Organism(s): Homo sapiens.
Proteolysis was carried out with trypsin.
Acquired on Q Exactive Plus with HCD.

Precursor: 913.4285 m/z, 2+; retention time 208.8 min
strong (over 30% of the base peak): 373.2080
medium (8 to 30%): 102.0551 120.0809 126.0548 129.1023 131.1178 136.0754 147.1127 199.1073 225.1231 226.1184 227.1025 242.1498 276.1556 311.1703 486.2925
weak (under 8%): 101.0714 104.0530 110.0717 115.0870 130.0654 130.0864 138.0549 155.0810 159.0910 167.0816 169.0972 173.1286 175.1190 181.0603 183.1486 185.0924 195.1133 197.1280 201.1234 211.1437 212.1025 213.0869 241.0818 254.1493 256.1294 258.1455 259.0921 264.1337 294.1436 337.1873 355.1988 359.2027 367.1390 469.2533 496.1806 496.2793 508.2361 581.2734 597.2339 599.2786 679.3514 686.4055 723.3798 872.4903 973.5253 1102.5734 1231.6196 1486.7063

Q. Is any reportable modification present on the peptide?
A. Yes, the peptide has phosphorylation on S3.

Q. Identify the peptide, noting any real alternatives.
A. {"LQS[Phospho]WEETWSLIPEK": "99%"}

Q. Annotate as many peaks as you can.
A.
ion	m/z
y1	147.1127
y2	276.1556
y3	373.2080
y4	486.2925
y6	686.4055
y7	872.4903
y9	1102.5734
y10	1231.6196
b2	242.1498
y1-H2O	129.1023
y1-NH3	130.0864
y2-H2O	258.1455
y3-H2O	355.1988
b2-NH3	225.1231
b3-H3PO4	311.1703
int(SL-CO)	173.1286
int(IP-CO)	183.1486
int(PE-CO)	199.1073
int(SL)	201.1234
int(IP)	211.1437
int(PE)	227.1025
int(EE-H2O)	241.0818
int(EE)	259.0921
Q immonium	101.0714
E immonium	102.0551
W immonium	159.0910

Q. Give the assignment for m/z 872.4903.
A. What appears at m/z 872.4903 is y7, namely the last 7 residues (WSLIPEK), charge 1+.

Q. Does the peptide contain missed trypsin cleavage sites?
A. Zero missed sites.

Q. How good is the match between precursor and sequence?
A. With a calculated m/z of 913.4240, the error comes to +4.9 ppm.

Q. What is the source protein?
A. Pleckstrin homology domain-containing family H member 3 (PLEKHH3, Q7Z736), residues 74 to 87.